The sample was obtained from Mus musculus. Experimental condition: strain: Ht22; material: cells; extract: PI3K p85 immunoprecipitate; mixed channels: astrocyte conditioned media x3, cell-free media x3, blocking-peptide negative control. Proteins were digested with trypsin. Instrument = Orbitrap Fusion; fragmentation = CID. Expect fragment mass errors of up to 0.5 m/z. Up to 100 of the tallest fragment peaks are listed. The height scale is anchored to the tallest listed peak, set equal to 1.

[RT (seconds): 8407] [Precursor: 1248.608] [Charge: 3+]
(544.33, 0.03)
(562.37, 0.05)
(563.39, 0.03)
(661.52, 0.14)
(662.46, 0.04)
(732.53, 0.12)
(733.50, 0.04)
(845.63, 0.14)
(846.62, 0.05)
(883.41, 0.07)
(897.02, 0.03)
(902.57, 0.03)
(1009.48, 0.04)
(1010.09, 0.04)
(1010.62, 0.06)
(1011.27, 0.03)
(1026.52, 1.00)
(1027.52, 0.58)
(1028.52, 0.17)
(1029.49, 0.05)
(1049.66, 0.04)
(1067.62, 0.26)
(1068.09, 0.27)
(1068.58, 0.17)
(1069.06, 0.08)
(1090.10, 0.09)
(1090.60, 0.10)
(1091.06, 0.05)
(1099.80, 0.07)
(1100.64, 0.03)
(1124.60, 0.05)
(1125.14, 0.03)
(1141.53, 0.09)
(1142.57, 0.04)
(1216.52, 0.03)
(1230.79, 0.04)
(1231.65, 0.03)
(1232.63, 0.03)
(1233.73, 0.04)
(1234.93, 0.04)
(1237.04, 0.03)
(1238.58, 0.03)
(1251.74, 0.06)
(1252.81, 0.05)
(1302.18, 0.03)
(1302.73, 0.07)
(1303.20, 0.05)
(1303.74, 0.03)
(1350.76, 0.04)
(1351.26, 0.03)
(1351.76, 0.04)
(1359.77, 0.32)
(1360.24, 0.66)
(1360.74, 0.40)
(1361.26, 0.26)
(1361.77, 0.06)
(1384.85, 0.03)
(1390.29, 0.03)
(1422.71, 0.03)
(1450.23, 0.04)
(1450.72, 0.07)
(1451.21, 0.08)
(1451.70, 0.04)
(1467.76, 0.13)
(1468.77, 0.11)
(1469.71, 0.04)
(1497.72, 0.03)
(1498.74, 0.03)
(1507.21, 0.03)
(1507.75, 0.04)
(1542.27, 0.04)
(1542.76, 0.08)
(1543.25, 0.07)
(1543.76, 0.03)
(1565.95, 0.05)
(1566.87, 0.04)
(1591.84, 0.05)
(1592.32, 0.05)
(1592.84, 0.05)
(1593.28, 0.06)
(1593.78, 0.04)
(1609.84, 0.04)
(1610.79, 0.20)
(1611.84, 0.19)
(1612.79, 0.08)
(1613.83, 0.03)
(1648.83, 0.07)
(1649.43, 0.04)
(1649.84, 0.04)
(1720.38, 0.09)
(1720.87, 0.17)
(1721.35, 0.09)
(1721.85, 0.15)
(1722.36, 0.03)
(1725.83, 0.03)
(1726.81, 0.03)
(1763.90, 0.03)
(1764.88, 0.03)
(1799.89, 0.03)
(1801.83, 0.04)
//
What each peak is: 1026.52 is y9, 1141.53 is y10 +N(deam), 1497.72 is y13 +GWL, 1610.79 is y14 +I, 1725.83 is y15 +D, 1090.10 is y19^2, 1450.23 is y26^2, 1542.27 is y28^2 +AL, 562.37 is b3 +(itraq8)-GSL, 661.52 is b4 +V, 732.53 is b5 +A, 845.63 is b6 +L, 902.57 is b7 +G, 1049.66 is b8 +F, 1251.74 is b10 +SD, 1565.95 is b13 +GQE, 1010.09 is b17^2, 1067.62 is b18^2 +D, 1359.77 is b23^2, 1720.87 is b30^2, 1009.48 is y9-NH3, 1422.71 is y12-H2O, 1592.84 is y14-H2O, 1233.73 is b10-H2O, 662.46 is b4 13C, 733.50 is b5 13C, 846.62 is b6 13C, 1027.52 is y9 13C, 1142.57 is y10 13C, 1252.81 is b10 13C, 1566.87 is b13 13C, 1611.84 is y14 13C, 1726.81 is y15 13C
Top candidate: (itraq8)-GSLVALGFSDGQEARPEDIGWLN(deam)GYNETTGER (confident, 98%)
Mods: an iTRAQ 8-plex tag on the N-terminus and deamidation on N23
Theoretical neutral mass: 3742.8018 Da
Intensity explained: 45%
Cleavages seen: 14 of 31
Protein match: Phosphatidylinositol 3-kinase regulatory subunit alpha (Pik3r1, P26450)
Residues whose order the peaks leave open: G1-L3, S9-D10, G11-E13, A14-E17, G20-L22, G24-G30, E31-R32